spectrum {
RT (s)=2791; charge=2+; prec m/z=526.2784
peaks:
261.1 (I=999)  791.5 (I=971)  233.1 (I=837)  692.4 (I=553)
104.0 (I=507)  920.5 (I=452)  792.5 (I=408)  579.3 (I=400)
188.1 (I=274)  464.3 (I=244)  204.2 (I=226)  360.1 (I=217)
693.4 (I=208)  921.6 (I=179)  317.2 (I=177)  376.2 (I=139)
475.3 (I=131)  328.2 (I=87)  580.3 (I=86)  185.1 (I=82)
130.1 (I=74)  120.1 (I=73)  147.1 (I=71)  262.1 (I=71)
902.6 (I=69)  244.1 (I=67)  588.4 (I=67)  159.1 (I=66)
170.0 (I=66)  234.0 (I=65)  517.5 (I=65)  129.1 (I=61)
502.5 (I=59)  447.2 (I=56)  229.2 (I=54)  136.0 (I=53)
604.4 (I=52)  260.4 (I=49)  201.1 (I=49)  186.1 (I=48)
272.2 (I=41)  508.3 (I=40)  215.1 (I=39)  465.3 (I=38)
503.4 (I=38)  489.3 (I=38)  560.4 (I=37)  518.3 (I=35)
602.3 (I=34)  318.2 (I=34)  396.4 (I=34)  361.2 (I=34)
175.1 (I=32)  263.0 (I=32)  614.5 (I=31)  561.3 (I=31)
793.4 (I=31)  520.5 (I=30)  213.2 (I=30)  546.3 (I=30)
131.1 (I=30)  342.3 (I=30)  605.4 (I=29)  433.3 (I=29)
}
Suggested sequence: MEVIDFLGK (almost certain)
PTMs: none; Elemental formula: C48H78N10O14S; Mass error: +0.3 ppm; Explained intensity: 70%; Bond coverage: 8 of 8; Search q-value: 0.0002; Protein: GPW/gp25 family protein (Ccel_1511, B8I237); Species: Ruminiclostridium cellulolyticum; Measured neutral mass: 1050.542 Da; Stretches of unproven order: none
Annotated peaks: 261.1 is b2; 791.5 is y7; 233.1 is a2; 692.4 is y6; 920.5 is y8; 792.5 is y7 isotope; 579.3 is y5; 464.3 is y4; 204.2 is y2; 360.1 is b3; 693.4 is y6 isotope; 921.6 is y8 isotope; 317.2 is y3; 580.3 is y5 isotope; 130.1 is y1-17; 120.1 is imm(F); 147.1 is y1; 902.6 is y8-18; 588.4 is b5; 129.1 is y1-18; 465.3 is y4 isotope; 361.2 is b3 isotope; 342.3 is b3-18

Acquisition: Sample conditions: organism: Ruminiclostridium cellulolyticum + Desulfovibrio vulgaris + Methanospirillum hungatei + Methanosaeta concilii; strain: H10 + Hildenborough + JF-1 + GP6; material: cells (quad-culture cell pellet); medium: modified VM medium with 10 g/L cellulose. Proteins were digested with trypsin. Fragmentation was carried out by HCD, with LTQ Orbitrap Elite as the instrument. Fragment tolerance: 0.5 m/z.